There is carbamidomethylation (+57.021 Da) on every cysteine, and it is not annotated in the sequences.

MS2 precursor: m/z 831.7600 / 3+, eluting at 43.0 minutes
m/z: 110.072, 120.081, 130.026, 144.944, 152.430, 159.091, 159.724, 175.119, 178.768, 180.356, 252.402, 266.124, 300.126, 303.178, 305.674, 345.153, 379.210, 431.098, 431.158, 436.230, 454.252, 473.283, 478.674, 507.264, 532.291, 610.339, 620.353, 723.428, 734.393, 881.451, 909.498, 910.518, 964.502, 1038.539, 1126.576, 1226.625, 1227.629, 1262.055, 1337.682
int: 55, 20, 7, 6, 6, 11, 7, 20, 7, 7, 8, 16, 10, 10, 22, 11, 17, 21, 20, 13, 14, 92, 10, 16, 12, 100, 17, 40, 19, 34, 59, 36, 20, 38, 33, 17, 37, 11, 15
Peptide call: AAVHQINFTVGQ(deam)TSEWIHGIQR 90%; AAVHQINFTVGQTSEWIHGIQR selected as M+1 5%
A deamidated peptide is hard to tell from a heavier isotope of the unmodified one.
PTMs: deamidation on Q12; Elemental formula: C111H169N33O33; Explained intensity: 76%; Backbone bonds with an ion: 14 of 21; Measured neutral mass: 2492.258 Da
Peak annotations for the first candidate: y1 (175.119); y2 (303.178); y4 (473.283); y5 (610.339); y5^2+ (305.674); y6 (723.428); y7 (909.498); y8 (1038.539); y10 (1226.625); y19^2+ (1126.576); b4 (379.210); b5 (507.264); b6 (620.353); b7 (734.393); b8 (881.451); y11-H2O (1337.682); b9-H2O (964.502); b10-H2O^2+ (532.291); HQ internal (266.124); AVHQ internal (436.230); immonium H (110.072); immonium F (120.081); immonium W (159.091)

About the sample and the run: Species sampled: Homo sapiens. Enzyme: trypsin. Fragmentation by HCD.